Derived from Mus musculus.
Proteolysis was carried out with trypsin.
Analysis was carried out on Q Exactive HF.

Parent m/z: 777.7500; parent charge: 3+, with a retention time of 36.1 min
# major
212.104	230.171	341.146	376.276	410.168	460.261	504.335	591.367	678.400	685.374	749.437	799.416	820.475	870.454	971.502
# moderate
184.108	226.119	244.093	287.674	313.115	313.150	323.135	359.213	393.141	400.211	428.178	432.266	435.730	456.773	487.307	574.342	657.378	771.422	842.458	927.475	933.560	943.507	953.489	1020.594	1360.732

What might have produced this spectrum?
(+229.16)-ETPQNATPNESLAASSQK(+229.16)
Match confidence: 99%

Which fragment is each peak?
y1 +K(+229.16) 376.276
y2 +Q 504.335
y3 +S 591.367
y4 +S 678.400
y5 +A 749.437
y6 +A 820.475
y7 +L 933.560
y8 +S 1020.594
y11 +PNE 1360.732
b1 +(+229.16)-E 359.213
b2 +T 460.261
b4 +PQ 685.374
b5 +N 799.416
b6 +A 870.454
b7 +T 971.502
y2-NH3 487.307
y3-NH3 574.342
y3-NH3²⁺ 287.674
y16-H2O²⁺ 927.475
b7-H2O 953.489
a2 432.266
a4 657.378
a5 771.422
a6 842.458
a7 943.507
internal PN-CO 184.108
internal PN 212.104
internal PQ 226.119
internal NE 244.093
internal TPN 313.150
internal PNE-H2O 323.135
internal PNE 341.146
internal PNES 428.178
whole tag 230.171